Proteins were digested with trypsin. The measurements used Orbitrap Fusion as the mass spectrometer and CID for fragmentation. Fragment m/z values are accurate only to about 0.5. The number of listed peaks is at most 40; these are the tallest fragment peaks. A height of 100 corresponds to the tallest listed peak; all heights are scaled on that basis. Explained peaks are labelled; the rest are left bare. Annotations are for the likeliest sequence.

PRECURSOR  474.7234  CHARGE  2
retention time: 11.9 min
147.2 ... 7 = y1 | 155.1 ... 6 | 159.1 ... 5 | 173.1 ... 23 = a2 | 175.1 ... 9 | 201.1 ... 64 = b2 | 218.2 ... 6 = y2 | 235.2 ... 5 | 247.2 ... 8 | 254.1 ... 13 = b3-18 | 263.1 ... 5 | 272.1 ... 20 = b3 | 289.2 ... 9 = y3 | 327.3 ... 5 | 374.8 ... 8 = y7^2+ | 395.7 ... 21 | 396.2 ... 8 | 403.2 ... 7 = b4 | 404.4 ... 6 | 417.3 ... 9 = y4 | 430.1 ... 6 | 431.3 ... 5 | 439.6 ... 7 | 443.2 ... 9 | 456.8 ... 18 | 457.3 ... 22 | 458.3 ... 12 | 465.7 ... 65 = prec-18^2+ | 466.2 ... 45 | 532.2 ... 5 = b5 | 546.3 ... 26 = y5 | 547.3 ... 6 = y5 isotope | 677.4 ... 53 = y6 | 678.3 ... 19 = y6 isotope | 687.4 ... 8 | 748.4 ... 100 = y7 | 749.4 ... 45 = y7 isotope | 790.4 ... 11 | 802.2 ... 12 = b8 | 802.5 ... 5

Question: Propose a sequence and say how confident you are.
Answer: {"AEAMEQAAK": "confident, 99%"}